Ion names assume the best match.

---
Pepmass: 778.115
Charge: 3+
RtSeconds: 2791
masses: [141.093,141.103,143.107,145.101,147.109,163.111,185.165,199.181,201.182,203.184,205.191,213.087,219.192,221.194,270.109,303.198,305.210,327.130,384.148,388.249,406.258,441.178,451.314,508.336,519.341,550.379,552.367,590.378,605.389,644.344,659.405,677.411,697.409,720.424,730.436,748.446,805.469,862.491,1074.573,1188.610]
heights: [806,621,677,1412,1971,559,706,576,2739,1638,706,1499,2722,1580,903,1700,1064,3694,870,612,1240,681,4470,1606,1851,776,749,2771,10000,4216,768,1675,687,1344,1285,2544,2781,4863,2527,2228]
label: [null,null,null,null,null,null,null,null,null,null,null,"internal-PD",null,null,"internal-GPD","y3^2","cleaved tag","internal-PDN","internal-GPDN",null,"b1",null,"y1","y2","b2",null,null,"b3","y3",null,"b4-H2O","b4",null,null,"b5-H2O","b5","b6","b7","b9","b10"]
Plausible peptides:
  [iTRAQ8plex]-TLASAGGPDNVVLLDPGK[iTRAQ8plex] [secure, 99%]
Mods: an iTRAQ 8-plex tag on the N-terminus and an iTRAQ 8-plex tag on K18
Calculated mass: 2331.3259 Da
Bond coverage: 12 of 17
Order not shown by the fragments: P8-D9, V11-D15

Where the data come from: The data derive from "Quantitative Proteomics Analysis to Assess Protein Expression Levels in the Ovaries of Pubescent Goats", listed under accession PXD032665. The sample derives from Capra hircus. Sample conditions: strain: Anhui white goat; material: ovary; itraq mix: prepubertal and pubertal ovaries. Cleaved with trypsin. The instrument was Q Exactive HF.